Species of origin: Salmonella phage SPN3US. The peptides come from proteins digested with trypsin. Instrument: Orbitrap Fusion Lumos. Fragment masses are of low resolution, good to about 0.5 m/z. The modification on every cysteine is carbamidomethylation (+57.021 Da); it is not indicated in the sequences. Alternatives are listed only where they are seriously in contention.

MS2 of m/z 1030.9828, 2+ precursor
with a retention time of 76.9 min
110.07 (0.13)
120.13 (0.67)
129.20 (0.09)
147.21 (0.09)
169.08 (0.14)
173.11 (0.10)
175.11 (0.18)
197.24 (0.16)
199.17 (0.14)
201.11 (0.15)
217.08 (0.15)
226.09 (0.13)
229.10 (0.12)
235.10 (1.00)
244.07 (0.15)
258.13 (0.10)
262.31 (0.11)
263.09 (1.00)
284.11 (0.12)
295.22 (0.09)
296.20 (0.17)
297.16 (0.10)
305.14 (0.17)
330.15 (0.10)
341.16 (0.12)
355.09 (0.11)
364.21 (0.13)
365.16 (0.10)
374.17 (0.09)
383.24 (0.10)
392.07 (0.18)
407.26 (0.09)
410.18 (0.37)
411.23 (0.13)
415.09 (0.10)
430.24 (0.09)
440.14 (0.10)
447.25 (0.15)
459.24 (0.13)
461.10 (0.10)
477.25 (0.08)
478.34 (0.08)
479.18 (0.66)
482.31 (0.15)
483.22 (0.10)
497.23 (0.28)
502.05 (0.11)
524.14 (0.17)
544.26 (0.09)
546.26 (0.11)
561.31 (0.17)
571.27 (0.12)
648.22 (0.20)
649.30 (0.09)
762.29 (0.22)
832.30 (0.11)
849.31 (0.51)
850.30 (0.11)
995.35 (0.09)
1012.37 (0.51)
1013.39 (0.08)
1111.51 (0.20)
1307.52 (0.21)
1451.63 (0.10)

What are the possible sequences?
* DFFSIGSPVVYSNSNNADK 99%

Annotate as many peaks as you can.
120.13,immonium F
147.21,y1
235.10,a2
263.09,b2
392.07,b3-18
410.18,b3
411.23,b3 iso1
430.24,y4-17
447.25,y4
479.18,b4-18
497.23,b4
544.26,y5-17
561.31,y5
648.22,y6
762.29,y7
832.30,y8-17
849.31,y8
850.30,y8 iso1
995.35,y9-17
1012.37,y9
1013.39,y9 iso1
1111.51,y10
1307.52,y12
1451.63,y14

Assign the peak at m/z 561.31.
It is y5 at m/z 561.31: the last 5 residues (NNADK), charge 1+.